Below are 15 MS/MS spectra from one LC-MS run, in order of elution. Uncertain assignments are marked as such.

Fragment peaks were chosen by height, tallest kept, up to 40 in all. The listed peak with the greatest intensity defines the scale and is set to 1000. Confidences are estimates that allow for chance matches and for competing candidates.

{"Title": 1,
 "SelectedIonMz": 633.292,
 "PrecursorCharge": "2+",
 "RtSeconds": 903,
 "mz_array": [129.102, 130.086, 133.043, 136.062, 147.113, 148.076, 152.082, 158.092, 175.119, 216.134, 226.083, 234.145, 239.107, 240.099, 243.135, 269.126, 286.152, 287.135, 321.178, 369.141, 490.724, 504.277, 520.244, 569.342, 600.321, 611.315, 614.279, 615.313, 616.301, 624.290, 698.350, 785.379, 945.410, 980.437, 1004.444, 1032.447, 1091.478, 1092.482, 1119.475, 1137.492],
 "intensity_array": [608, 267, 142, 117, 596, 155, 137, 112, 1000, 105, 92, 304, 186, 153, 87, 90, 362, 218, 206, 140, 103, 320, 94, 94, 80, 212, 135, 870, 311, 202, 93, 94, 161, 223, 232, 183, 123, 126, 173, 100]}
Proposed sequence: (ac)-SRPVESSC(cam)SSK (confidence 85%); else anything else (confidence 15%)
Theoretical neutral mass: 1264.5718 Da
Neutral mass: 1264.569 Da
Assignments: y1-H2O = 129.102, y1-NH3 = 130.086, imm. C(cam) = 133.043, y1 = 147.113, y2-H2O = 216.134, y2 = 234.145, b2-NH3 = 269.126, b2 = 286.152, y3 = 321.178, y9²⁺ = 490.724, b5 = 611.315, p-H2O²⁺ = 624.290, b6 = 698.350, b7 = 785.379, b8 = 945.410, y9 = 980.437, a9 = 1004.444, b9 = 1032.447, a10 = 1091.478, a10 iso1 = 1092.482, b10 = 1119.475

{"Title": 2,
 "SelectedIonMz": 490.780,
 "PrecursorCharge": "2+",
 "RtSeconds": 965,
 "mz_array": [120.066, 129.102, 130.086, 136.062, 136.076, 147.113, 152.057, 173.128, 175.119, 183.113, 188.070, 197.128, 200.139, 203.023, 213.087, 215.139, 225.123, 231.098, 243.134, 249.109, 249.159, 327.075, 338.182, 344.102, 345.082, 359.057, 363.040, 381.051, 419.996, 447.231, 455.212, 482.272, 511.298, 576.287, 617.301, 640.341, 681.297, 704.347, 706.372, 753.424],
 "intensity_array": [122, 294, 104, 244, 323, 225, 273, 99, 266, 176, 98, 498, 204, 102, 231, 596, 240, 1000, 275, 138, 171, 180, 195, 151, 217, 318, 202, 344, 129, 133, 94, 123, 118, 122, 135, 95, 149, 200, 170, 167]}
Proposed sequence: QVLEHQVK (confidence 85%); else anything else (confidence 15%)
Theoretical neutral mass: 979.5451 Da
Neutral mass: 979.545 Da
Termini: one end was not made by the enzyme
Assignments: y1-H2O = 129.102, y1-NH3 = 130.086, y1 = 147.113, a2 = 200.139, p-NH3²⁺ = 482.272, y4 = 511.298, y5 = 640.341, y6 = 753.424

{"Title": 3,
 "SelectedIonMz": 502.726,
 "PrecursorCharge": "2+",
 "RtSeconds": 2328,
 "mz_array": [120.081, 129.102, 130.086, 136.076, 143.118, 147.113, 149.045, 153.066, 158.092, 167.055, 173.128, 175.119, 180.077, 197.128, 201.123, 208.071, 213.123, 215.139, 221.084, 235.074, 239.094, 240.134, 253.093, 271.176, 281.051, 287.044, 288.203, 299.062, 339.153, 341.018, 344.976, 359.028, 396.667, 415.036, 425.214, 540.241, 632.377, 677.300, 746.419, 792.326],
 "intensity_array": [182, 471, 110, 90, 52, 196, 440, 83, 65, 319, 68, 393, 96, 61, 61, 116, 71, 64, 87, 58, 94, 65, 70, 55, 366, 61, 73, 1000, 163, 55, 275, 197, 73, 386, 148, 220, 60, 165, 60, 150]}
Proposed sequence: (ac)-GLDHDYSR (confidence 85%); else anything else (confidence 15%)
Theoretical neutral mass: 1003.4359 Da
Neutral mass: 1003.437 Da
Assignments: imm. Y = 136.076, y1-NH3 = 158.092, y1 = 175.119, b2 = 213.123, y5²⁺ = 339.153, y6²⁺ = 396.667, y3 = 425.214, y4 = 540.241, y5 = 677.300, y6 = 792.326

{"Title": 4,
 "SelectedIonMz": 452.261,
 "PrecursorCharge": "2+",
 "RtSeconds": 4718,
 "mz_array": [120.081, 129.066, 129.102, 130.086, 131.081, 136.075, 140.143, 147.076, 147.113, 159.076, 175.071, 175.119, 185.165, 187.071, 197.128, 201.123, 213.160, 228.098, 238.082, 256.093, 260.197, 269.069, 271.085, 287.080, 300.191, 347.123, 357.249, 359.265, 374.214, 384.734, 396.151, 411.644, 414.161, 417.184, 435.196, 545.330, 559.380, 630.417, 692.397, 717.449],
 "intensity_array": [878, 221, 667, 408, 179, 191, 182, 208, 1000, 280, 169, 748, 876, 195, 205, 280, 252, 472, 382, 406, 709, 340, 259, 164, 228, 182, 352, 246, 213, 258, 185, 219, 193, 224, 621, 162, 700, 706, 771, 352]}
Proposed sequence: (ac)-GSSASLVLK (confidence 85%); else anything else (confidence 15%)
Theoretical neutral mass: 902.5073 Da
Neutral mass: 902.507 Da
Assignments: y1-H2O = 129.102, y1-NH3 = 130.086, y1 = 147.113, a2 = 159.076, b2 = 187.071, b3-H2O = 256.093, y2 = 260.197, SLV internal = 300.191, y3 = 359.265, b5-H2O = 414.161, y5 = 559.380, y6 = 630.417, y7 = 717.449

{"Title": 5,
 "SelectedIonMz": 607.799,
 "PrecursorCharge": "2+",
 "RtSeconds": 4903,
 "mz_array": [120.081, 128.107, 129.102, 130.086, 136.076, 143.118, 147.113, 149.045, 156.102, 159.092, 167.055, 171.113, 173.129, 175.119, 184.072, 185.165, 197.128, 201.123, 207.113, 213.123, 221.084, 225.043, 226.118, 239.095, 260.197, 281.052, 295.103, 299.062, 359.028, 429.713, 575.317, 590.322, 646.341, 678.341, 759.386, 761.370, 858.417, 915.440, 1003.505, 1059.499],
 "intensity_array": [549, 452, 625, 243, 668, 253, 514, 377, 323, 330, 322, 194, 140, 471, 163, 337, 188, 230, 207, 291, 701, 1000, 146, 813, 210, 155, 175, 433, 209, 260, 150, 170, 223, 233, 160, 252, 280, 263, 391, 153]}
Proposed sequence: (ac)-LGSGPDGAEEIK (confidence 85%); else anything else (confidence 15%)
Theoretical neutral mass: 1213.5826 Da
Neutral mass: 1213.583 Da
Assignments: a1 = 128.107, y1-H2O = 129.102, y1-NH3 = 130.086, y1 = 147.113, b1 = 156.102, b2 = 213.123, y2 = 260.197, y8²⁺ = 429.713, y6 = 646.341, y7 = 761.370, y8 = 858.417, y9 = 915.440, y11 = 1059.499

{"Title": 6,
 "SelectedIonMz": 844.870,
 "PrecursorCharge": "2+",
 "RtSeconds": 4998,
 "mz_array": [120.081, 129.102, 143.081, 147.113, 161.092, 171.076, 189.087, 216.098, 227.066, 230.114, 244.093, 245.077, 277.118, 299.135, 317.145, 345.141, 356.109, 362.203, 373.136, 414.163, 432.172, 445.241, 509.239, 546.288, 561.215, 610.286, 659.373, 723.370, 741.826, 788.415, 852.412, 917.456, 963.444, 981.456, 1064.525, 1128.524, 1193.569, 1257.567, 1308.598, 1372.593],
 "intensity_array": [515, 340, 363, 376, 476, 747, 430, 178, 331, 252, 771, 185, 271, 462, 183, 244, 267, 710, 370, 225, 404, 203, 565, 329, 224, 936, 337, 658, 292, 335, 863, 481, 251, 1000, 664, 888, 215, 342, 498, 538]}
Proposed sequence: STQDEFEELTM(ox)SQK (confidence 99%)
Theoretical neutral mass: 1687.7247 Da
Neutral mass: 1687.725 Da
Termini: one end was not made by the enzyme
Assignments: imm. F = 120.081, y1-H2O = 129.102, y1 = 147.113, a2 = 161.092, b2-H2O = 171.076, b2 = 189.087, SQ internal = 216.098, DE-H2O internal = 227.066, TQ internal = 230.114, QD internal = 244.093, DE internal = 245.077, EF internal = 277.118, b3-H2O = 299.135, b3 = 317.145, TQD internal = 345.141, y3 = 362.203, QDE internal = 373.136, b4-H2O = 414.163, b4 = 432.172, y4-CH4SO = 445.241, y4 = 509.239, y5-CH4SO = 546.288, b5 = 561.215, y5 = 610.286, y6-CH4SO = 659.373, y6 = 723.370, y12-H2O²⁺ = 741.826, y7-CH4SO = 788.415, y7 = 852.412, y8-CH4SO = 917.456, y8-H2O = 963.444, y8 = 981.456, y9-CH4SO = 1064.525, y9 = 1128.524, y10-CH4SO = 1193.569, y10 = 1257.567, y11-CH4SO = 1308.598, y11 = 1372.593

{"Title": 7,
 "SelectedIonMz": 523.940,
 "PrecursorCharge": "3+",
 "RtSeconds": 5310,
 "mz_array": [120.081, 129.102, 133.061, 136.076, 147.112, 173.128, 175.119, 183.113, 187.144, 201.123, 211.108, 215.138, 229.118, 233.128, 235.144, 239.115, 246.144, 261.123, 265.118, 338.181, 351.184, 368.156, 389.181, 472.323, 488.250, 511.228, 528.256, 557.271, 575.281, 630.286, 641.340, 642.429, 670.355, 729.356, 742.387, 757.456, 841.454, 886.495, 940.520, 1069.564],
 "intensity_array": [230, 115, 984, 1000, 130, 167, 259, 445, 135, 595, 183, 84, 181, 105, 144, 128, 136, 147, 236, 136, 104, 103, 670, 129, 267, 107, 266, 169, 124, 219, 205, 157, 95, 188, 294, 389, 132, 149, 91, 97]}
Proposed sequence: VYTHEVVTLW(kyn)YR (confidence 90%)
Theoretical neutral mass: 1568.7987 Da
Neutral mass: 1568.798 Da
Assignments: imm. Y = 136.076, y1 = 175.119, a2 = 235.144, y2 = 338.181, THE internal = 368.156, y3-NH3 = 511.228, y3 = 528.256, b5 = 630.286, y4 = 641.340, b6 = 729.356, y5 = 742.387, y6 = 841.454, y7 = 940.520, y8 = 1069.564

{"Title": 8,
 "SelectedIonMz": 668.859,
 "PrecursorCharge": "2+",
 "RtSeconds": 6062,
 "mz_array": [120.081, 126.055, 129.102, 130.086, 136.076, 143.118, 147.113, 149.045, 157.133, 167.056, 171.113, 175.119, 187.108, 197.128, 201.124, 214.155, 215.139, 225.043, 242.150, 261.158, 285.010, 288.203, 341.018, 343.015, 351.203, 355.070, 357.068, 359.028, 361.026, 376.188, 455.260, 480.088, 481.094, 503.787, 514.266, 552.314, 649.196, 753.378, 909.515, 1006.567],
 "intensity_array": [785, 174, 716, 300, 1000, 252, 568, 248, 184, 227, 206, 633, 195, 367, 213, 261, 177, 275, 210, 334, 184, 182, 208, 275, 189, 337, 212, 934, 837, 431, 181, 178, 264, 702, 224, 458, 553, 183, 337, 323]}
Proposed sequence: QLASALSYLENK (confidence 50%); else anything else (confidence 50%)
Neutral mass: 1335.703 Da
Assignments: y1-H2O = 129.102, y1-NH3 = 130.086, imm. Y = 136.076, y1 = 147.113, a2 = 214.155, b2 = 242.150, y2 = 261.158, y6 = 753.378

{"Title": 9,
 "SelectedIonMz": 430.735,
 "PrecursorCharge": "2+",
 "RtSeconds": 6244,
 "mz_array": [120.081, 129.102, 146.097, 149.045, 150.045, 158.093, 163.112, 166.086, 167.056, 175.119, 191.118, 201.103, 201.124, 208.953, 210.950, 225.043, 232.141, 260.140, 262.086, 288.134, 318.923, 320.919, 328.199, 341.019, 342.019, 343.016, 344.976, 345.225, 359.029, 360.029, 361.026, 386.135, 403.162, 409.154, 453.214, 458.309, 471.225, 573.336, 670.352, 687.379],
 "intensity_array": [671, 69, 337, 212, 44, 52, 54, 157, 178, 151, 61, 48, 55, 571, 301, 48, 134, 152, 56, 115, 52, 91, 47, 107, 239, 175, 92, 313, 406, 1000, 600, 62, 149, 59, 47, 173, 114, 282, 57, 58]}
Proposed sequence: (+26)-FNDILGR (confidence 90%)
Theoretical neutral mass: 859.4552 Da
Neutral mass: 859.455 Da
Assignments: imm. F = 120.081, a1 = 146.097, y1-NH3 = 158.093, y1 = 175.119, y2 = 232.141, a2 = 260.140, b2 = 288.134, y3-NH3 = 328.199, y3 = 345.225, b3-NH3 = 386.135, b3 = 403.162, y4 = 458.309, y5 = 573.336, y6-NH3 = 670.352, y6 = 687.379

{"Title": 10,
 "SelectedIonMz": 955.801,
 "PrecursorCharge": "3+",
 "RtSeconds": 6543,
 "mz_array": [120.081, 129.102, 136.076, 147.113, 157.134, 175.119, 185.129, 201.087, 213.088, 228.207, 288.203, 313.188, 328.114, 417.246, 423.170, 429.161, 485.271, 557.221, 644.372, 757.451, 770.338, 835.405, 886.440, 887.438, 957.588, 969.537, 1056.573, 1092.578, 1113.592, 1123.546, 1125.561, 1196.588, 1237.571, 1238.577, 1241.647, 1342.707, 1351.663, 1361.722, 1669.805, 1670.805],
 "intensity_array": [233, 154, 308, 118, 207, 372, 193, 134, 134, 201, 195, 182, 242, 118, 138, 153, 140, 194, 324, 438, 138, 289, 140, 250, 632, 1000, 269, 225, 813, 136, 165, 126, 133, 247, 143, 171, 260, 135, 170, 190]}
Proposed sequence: ALQAGQLEN(deam)QAAPDDTQGSPDLGAVELR (confidence 35%); else ALQAGQ(deam)LENQAAPDDTQGSPDLGAVELR (confidence 30%); else ALQAGQLENQ(deam)AAPDDTQGSPDLGAVELR (confidence 30%)
These differ only in where the modification sits.
Neutral mass: 2864.381 Da
Assignments for the first candidate: a2 = 157.134, y1 = 175.119, b2 = 185.129, PD internal = 213.088, y2 = 288.203, b3 = 313.188, PDD internal = 328.114, y3 = 417.246, PDDT internal = 429.161, y9²⁺ = 485.271, PDDTQ internal = 557.221, y6 = 644.372, y7 = 757.451, y16²⁺ = 835.405, y9 = 969.537, y10 = 1056.573, y11 = 1113.592, b11 = 1125.561, b12 = 1196.588, y12 = 1241.647, y13 = 1342.707, y16 = 1669.805, y16 iso1 = 1670.805

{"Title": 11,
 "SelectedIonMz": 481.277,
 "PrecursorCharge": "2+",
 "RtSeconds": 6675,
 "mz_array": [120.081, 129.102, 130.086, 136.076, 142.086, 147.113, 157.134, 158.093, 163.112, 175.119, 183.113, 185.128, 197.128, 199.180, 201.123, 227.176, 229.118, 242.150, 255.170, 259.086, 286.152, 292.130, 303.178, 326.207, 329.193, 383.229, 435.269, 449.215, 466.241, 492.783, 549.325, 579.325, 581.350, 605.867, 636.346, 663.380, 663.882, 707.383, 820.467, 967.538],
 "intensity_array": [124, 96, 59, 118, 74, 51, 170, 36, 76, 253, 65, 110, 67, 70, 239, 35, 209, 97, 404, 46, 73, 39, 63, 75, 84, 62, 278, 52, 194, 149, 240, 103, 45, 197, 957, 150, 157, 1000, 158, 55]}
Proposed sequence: (ac)-VIAGLYQR (confidence 90%)
Theoretical neutral mass: 960.5393 Da
Neutral mass: 960.539 Da
Assignments: imm. Y = 136.076, b1 = 142.086, IA-CO internal = 157.134, y1-NH3 = 158.093, y1 = 175.119, IA internal = 185.128, a2 = 227.176, IAG internal = 242.150, b2 = 255.170, y2-NH3 = 286.152, YQ internal = 292.130, y2 = 303.178, b3 = 326.207, b4 = 383.229, y3-NH3 = 449.215, y3 = 466.241, y4 = 579.325, y5 = 636.346, y6 = 707.383, y7 = 820.467

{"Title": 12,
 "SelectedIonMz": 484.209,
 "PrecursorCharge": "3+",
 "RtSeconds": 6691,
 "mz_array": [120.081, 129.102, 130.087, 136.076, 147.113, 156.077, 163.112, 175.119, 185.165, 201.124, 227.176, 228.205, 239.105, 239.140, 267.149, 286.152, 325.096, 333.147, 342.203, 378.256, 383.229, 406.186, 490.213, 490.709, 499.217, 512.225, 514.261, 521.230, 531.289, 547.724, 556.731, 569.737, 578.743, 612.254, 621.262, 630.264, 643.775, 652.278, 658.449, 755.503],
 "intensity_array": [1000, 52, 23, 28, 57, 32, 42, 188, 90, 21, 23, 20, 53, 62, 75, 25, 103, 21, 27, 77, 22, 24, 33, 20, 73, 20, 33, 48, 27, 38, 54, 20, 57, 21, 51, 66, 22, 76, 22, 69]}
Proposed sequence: FFDTELENLER with a calcium ion in place of two protons (+37.947 Da) (unlocalised) (confidence 90%)
Neutral mass: 1449.605 Da
Assignments: imm. F = 120.081, y1 = 175.119, a2 = 267.149, y2-H2O = 286.152, y6²⁺ = 406.186, y8-H2O²⁺ = 512.225, y4-NH3 = 514.261, y8²⁺ = 521.230, y4 = 531.289, y9-H2O²⁺ = 569.737, y9²⁺ = 578.743, y10²⁺ = 652.278

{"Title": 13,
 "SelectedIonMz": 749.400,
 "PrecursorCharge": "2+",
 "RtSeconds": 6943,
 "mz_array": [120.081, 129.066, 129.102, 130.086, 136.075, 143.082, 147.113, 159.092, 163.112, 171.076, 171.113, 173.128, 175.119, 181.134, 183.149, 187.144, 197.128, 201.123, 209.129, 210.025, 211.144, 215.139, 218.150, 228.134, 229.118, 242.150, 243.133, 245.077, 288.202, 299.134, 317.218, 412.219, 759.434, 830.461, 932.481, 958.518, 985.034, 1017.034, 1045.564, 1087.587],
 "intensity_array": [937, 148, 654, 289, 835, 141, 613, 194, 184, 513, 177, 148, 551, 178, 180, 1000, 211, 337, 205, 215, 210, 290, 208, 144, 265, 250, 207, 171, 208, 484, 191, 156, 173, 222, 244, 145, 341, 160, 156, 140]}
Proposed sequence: (ac)-QQLQQAEEALVAK (confidence 90%)
Theoretical neutral mass: 1496.7835 Da
Neutral mass: 1496.785 Da
Assignments: y1-H2O = 129.102, y1-NH3 = 130.086, a1 = 143.082, y1 = 147.113, b1 = 171.076, y2-NH3 = 201.123, y2 = 218.150, b2 = 299.134, y3 = 317.218, b3 = 412.219, y8 = 830.461, y9 = 958.518

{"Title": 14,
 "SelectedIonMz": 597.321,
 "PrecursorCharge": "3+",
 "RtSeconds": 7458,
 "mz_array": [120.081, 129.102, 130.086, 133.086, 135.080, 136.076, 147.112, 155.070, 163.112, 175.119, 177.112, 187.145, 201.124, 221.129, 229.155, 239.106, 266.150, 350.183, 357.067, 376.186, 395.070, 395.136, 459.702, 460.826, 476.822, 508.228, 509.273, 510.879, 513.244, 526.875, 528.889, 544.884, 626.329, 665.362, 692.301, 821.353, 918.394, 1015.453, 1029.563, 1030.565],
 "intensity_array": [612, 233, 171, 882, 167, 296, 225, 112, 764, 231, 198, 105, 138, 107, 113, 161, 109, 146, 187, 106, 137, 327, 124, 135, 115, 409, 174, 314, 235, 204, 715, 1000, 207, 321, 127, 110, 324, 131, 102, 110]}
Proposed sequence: (ac)-IGHYILGDTLGVGTFGK (confidence 35%); else anything else (confidence 65%)
Neutral mass: 1788.941 Da
Assignments: imm. F = 120.081, y1-H2O = 129.102, y1-NH3 = 130.086, imm. Y = 136.076, y1 = 147.112, b3 = 350.183, y5 = 509.273, b4 = 513.244, b5 = 626.329, y7 = 665.362

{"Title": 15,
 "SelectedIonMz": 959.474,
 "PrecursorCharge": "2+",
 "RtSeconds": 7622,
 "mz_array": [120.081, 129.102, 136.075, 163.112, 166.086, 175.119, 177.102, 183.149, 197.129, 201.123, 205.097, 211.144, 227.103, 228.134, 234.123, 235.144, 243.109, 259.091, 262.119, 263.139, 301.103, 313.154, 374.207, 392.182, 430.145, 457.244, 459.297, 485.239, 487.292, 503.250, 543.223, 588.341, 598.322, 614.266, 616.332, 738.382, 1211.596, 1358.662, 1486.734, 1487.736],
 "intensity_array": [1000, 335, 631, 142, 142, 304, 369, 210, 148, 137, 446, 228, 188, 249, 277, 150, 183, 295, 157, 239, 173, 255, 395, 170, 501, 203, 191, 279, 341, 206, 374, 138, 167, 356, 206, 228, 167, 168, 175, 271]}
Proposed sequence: GFLNQFTEDKPTLNFF (confidence 90%)
Theoretical neutral mass: 1916.9309 Da
Neutral mass: 1916.933 Da
Termini: one end was not made by the enzyme
Assignments: imm. F = 120.081, y1 = 166.086, a2 = 177.102, b2 = 205.097, y2 = 313.154, y6 = 738.382, y10 = 1211.596, y11 = 1358.662, y12 = 1486.734, y12 iso1 = 1487.736

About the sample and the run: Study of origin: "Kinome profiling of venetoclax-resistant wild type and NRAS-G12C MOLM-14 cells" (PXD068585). Species: Homo sapiens. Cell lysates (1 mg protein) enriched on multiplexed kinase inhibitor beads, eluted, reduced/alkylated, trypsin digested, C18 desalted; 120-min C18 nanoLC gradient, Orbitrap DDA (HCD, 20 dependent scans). The sample: strain: MOLM-14; material: cells; genotype: NRAS G12C; extract: multiplexed kinase inhibitor bead enrichment. Digested with trypsin. MS/MS on Q Exactive HF, fragmentation by HCD.